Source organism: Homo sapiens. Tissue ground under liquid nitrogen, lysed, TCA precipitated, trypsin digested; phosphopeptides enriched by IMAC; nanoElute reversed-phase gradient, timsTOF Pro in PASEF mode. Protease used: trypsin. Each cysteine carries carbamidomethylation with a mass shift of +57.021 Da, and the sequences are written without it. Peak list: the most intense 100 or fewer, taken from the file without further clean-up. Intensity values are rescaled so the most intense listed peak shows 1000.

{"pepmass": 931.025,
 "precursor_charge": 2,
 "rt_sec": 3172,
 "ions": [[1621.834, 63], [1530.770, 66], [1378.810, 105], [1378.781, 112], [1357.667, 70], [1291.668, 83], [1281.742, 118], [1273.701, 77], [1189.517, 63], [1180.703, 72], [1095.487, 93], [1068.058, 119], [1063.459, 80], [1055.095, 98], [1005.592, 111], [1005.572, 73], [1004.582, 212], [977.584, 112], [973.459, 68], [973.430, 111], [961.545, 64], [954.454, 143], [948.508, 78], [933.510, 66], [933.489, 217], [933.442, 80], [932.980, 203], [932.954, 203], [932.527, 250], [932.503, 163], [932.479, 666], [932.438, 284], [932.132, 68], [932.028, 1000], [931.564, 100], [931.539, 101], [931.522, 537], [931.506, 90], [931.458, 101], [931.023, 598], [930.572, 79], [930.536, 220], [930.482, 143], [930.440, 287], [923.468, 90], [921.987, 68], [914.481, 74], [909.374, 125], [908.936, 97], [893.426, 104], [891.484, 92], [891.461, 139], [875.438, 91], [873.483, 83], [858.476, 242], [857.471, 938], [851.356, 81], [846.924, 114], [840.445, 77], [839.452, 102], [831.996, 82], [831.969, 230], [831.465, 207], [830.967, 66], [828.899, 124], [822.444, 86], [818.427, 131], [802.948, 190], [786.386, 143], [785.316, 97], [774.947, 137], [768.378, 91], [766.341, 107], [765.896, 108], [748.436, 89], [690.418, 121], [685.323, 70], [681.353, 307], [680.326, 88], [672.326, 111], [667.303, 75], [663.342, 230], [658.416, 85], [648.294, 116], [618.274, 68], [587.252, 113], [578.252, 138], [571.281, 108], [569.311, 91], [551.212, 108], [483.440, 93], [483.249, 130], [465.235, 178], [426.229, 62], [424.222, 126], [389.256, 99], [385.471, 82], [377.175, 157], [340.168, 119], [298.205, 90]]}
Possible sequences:
  TVGGPAPTPLLPPSATASVK	high
Mods: none | Chemical formula: C84H141N21O26 | Bond coverage: 6 of 19 | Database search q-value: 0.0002 | Protein match: KH domain-containing, RNA-binding, signal transduction-associated protein 1 (KHDRBS1, Q07666) | Protein positions: 77-96 | Organism: Homo sapiens | Termini: one end was not made by the enzyme
Assigned peaks: 932.028 precursor++ 2nd isotope; 857.471 y9; 931.023 precursor++; 931.522 precursor++ isotope; 681.353 b8; 858.476 y9 isotope; 663.342 b8-H2O; 1004.582 b11; 465.235 b6-H2O; 483.249 b6; 1281.742 y13; 1378.781 y14; 1005.592 b11 isotope; 839.452 y9-H2O; 891.484 b10; 822.444 y18-NH3++; 873.483 b10-H2O; 840.445 y9-NH3; 1180.703 y12; 830.967 y18++